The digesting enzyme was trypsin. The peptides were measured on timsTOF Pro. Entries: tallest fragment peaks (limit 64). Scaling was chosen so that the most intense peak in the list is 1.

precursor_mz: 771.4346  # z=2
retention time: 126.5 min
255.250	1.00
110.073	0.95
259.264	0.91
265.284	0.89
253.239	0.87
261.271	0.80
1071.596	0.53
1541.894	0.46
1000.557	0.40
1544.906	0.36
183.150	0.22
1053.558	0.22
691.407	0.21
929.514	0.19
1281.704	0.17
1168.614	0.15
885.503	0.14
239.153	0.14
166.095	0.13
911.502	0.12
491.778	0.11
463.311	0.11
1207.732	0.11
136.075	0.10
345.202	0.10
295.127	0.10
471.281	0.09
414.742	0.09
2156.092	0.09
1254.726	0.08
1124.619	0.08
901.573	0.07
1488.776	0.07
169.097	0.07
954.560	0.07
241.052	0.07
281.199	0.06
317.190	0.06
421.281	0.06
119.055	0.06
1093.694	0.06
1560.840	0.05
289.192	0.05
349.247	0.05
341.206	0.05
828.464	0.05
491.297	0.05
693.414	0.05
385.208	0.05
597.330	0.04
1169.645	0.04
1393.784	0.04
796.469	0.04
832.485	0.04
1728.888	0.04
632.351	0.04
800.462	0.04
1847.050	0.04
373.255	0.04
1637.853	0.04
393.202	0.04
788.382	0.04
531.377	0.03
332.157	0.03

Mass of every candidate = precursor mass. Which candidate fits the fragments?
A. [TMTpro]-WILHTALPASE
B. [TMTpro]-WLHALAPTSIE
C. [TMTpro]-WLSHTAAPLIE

C - [TMTpro]-WLSHTAAPLIE.

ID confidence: 99%
Identified fragments:
mz,ion
110.07,imm(H)
471.28,y4
491.30,b1
491.78,b6-H2O++
632.35,b9-H2O++
691.41,b3
828.46,b4
911.50,b5-H2O
929.51,b5
1000.56,b6
1071.60,b7
1281.70,b9